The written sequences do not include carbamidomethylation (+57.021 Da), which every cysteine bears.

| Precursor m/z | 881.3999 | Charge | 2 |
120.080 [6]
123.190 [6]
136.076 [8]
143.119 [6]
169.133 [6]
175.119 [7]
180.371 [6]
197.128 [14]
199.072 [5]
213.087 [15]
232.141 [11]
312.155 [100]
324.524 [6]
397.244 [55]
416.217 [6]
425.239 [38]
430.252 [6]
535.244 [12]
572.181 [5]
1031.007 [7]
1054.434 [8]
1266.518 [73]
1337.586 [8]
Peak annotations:
312.155: b(3)
1266.518: y(11)
397.244: a(4)
425.239: b(4)
213.087: internal-PD
197.128: b(2)
535.244: y(5)
232.141: y(2)
1054.434: y(9)
175.119: y(1)
120.080: imm. F
169.133: a(2)
Peptide candidates:
1. [Delta:H(2)C(2)]-LGDIAPDFEQDSSEGR, 85%
2. other, 15%
Modifications: an acetaldehyde adduct on the N-terminus; Error: -0.0 ppm; Bond coverage: 8 of 15; Order taken from the database: L1-G2, P6-D7, F8-D11, S12-E14

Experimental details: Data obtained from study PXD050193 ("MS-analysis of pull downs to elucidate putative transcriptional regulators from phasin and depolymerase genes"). The biological material was derived from Cupriavidus necator H16. Promoter pull-down assays with crude protein extracts of a Ralstonia eutropha (Cupriavidus necator) H16-derived PHA copolymer-producing strain were used to find putative transcriptional regulators of the phasin gene phaP1 and the depolymerase genes phaZ3 and phaZ5. Extracts came from the growth phase (24 h, basal PHA) and the PHA-accumulation phase (72 h) on canola oil. Biotinylated promoter DNA on streptavidin magnetic beads pulled down proteins from French-press lysates. Eluates were separated by SDS-PAGE, then in-gel reduced, alkylated and trypsin-digested, and desalted on C18 StageTips. Analysis used a 50 cm C18 nanoLC column on a Q Exactive HF, DDA top10 HCD. Conditions of this sample: strain: Re2058/pCB113 (derived from H16); material: promoter pull-down eluate from crude protein extract; medium: mineral salts medium with canola oil and urea; treatment: promoter DNA pull-down. The peptides come from proteins digested with trypsin. The data come from Q Exactive HF. Charge deconvolution was applied to those fragments whose charge was readable.